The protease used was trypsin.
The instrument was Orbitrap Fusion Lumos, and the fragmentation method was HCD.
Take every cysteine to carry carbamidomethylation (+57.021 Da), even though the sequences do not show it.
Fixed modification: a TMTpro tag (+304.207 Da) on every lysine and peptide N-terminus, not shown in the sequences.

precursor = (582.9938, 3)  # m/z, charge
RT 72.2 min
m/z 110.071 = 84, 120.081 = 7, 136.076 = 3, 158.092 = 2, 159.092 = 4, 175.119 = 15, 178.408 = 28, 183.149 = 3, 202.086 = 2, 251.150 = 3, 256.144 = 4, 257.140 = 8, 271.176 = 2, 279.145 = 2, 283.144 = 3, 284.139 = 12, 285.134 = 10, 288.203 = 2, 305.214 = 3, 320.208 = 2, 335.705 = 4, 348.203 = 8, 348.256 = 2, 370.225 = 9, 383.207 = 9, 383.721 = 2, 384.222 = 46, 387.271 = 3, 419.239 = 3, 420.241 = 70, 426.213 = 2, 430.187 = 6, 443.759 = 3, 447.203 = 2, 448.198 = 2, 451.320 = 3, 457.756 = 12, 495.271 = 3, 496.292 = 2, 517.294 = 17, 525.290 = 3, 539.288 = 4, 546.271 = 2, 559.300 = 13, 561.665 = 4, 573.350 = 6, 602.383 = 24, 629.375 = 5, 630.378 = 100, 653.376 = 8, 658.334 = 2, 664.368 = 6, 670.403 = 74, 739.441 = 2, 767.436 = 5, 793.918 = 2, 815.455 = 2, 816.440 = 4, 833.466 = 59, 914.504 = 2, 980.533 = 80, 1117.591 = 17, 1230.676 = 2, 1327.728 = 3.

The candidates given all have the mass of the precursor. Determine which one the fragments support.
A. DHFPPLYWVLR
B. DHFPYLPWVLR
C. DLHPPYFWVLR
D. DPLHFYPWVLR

Answer: D (DPLHFYPWVLR).

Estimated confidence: 99%
Assigned peaks:
  175.119 y1
  288.203 y2
  387.271 y3
  573.350 y4
  670.403 y5
  335.705 y5 2+
  833.466 y6
  980.533 y7
  1117.591 y8
  559.300 y8 2+
  1230.676 y9
  1327.728 y10
  664.368 y10 2+
  420.241 b1
  517.294 b2
  630.378 b3
  767.436 b4
  384.222 b4 2+
  914.504 b5
  457.756 b5 2+
  539.288 b6 2+
  158.092 y1-NH3
  271.176 y2-NH3
  653.376 y5-NH3
  816.440 y6-NH3
  602.383 a3
  739.441 a4
  251.150 LH internal
  256.144 PW-CO internal
  257.140 HF-CO internal
  284.139 PW internal
  285.134 HF internal
  348.203 PLH internal
  383.207 PWV internal
  447.203 YPW internal
  448.198 HFY internal
  495.271 PLHF internal
  496.292 PWVL internal
  546.271 YPWV internal
  658.334 PLHFY internal
  110.071 H immonium
  120.081 F immonium
  136.076 Y immonium
  159.092 W immonium
  305.214 whole tag